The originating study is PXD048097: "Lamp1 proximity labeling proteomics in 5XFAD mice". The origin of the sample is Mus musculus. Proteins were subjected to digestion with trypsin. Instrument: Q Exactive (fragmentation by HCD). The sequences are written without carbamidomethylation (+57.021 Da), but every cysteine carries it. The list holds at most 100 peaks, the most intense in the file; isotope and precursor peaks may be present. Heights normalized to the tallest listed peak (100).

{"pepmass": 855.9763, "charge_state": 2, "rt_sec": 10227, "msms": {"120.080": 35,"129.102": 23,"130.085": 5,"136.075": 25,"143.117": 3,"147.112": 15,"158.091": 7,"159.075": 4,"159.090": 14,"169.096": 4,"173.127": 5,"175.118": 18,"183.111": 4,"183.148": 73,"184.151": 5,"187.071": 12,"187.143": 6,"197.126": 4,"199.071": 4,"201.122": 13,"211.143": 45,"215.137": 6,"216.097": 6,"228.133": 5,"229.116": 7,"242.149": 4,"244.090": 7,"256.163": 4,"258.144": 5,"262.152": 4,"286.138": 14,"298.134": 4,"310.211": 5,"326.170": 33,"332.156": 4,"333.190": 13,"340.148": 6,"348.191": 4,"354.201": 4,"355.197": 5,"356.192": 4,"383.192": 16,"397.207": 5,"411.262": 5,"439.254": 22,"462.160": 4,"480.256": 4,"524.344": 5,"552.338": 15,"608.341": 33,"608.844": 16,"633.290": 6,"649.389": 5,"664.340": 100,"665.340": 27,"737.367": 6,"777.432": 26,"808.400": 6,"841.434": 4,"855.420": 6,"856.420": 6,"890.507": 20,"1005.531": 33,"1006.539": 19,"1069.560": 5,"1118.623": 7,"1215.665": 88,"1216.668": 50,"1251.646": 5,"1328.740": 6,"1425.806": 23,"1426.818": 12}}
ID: ADVPLPLDLLPSFWK
How sure: secure
Chemical formula: C84H127N17O21 | Monoisotopic mass: 1709.9392 Da | Backbone bonds with an ion: 12 of 14 | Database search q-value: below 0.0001 | Organism: Mus musculus
Peak assignments:
immonium F 120.080
y_1-H2O 129.102
y_1-NH3 130.085
y_1 147.112
a_2 159.075
immonium W 159.090
int(PL-CO) 183.148
int(PL-CO)+i 184.151
b_2 187.071
int(VP) 197.126
int(LD-CO) 201.122
int(PL) 211.143
int(LD) 229.116
a_3 258.144
b_3 286.138
int(VPL) 310.211
int(PLD) 326.170
int(PSF) 332.156
y_2 333.190
a_4 355.197
b_4 383.192
int(LPLD) 439.254
y_3 480.256
int(PLDLL) 552.338
y_10^2 608.341
y_10^2+i 608.844
int(PLPLDL) 649.389
y_5 664.340
y_5+i 665.340
y_6 777.432
y_7 890.507
y_8 1005.531
y_8+i 1006.539
y_9 1118.623
y_10 1215.665
y_10+i 1216.668
y_11 1328.740
y_12 1425.806
y_12+i 1426.818